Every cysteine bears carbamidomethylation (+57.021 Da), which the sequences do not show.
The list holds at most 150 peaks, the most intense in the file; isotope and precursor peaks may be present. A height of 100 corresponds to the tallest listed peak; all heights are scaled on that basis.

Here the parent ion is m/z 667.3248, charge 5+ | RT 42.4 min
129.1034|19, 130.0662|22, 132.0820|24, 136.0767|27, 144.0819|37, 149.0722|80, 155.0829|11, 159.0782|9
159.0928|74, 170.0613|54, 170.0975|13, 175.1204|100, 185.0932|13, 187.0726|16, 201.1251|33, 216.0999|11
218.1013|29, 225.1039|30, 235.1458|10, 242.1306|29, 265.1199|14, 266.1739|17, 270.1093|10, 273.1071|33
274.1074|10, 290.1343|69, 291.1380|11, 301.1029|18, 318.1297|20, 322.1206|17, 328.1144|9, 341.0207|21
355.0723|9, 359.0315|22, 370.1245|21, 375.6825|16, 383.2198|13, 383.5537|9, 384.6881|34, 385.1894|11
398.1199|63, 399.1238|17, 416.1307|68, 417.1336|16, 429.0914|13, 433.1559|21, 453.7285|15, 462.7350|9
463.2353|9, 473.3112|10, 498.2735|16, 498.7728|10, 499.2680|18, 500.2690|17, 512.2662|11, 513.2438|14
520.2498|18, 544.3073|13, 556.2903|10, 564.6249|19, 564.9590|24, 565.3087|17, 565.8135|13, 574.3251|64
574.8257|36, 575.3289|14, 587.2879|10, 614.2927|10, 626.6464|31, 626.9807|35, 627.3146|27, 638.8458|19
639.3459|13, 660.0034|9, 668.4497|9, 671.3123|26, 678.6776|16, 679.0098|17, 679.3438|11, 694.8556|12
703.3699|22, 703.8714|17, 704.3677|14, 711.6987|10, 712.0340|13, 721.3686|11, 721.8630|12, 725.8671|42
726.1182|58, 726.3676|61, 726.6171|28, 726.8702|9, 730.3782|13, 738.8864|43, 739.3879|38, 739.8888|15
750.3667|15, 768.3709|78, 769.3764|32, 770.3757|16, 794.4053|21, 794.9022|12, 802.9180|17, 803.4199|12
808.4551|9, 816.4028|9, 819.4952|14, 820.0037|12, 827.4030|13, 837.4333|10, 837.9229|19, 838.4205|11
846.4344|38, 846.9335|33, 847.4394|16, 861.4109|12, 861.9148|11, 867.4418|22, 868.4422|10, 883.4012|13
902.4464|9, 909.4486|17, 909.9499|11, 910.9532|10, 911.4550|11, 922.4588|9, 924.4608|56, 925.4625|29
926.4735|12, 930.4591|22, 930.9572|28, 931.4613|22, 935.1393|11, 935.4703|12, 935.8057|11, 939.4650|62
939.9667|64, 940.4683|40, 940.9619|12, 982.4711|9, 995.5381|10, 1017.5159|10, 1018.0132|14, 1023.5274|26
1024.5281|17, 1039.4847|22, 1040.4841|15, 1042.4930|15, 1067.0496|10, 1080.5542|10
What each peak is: 159.0928 Imm-W, 175.1204 y_1, 266.1739 y_4++, 270.1093 int(DPG), 274.1074 int(GES), 290.1343 a_2, 291.1380 a_2 isotope, 318.1297 b_2, 383.2198 y_9+++, 383.5537 y_9+++ isotope, 433.1559 b_3, 499.2680 int(PGTSR), 556.2903 int(PGTSRG), 564.6249 y_14+++, 564.9590 y_14+++ isotope, 574.3251 y_9++, 574.8257 y_9++ isotope, 575.3289 y_9++ 2nd isotope, 626.6464 y_16+++, 626.9807 y_16+++ isotope, 627.3146 y_16+++ 2nd isotope, 638.8458 y_10++, 639.3459 y_10++ isotope, 678.6776 y_18+++, 679.0098 y_18+++ isotope, 679.3438 y_18+++ 2nd isotope, 694.8556 y_11-NH3++, 703.3699 y_11++, 703.8714 y_11++ isotope, 704.3677 y_11++ 2nd isotope, 711.6987 y_19+++, 712.0340 y_19+++ isotope, 730.3782 y_12-NH3++, 738.8864 y_12++, 739.3879 y_12++ isotope, 739.8888 y_12++ 2nd isotope, 794.4053 y_13-NH3++, 794.9022 y_13-NH3++ isotope, 802.9180 y_13++, 803.4199 y_13++ isotope, 837.4333 y_14-H2O++, 837.9229 y_14-NH3++, 838.4205 y_14-NH3++ isotope, 846.4344 y_14++, 846.9335 y_14++ isotope, 847.4394 y_14++ 2nd isotope, 902.4464 y_15-NH3++, 930.4591 y_16-H2O++, 930.9572 y_16-NH3++, 931.4613 y_16-NH3++ isotope, 935.1393 y_26+++, 935.4703 y_26+++ isotope, 935.8057 y_26+++ 2nd isotope, 939.4650 y_16++, 939.9667 y_16++ isotope, 940.4683 y_16++ 2nd isotope, 940.9619 y_16++ 3rd isotope, 1017.5159 y_18++, 1018.0132 y_18++ isotope, 1067.0496 y_19++
Ranked matches:
1) WMDPGTSRGPDVGVGESQAEEPRSFEVTRR - fairly high
Molecular formula: C140H218N44O49S | Calculated mass: 3331.5640 Da | Source protein: Follistatin-related protein 4 (FSTL4, Q6MZW2) | Location: 23-52 | Organism: Homo sapiens | Neutral mass: 3331.588 Da

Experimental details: Organism(s): Homo sapiens. Method used for fragmentation: HCD.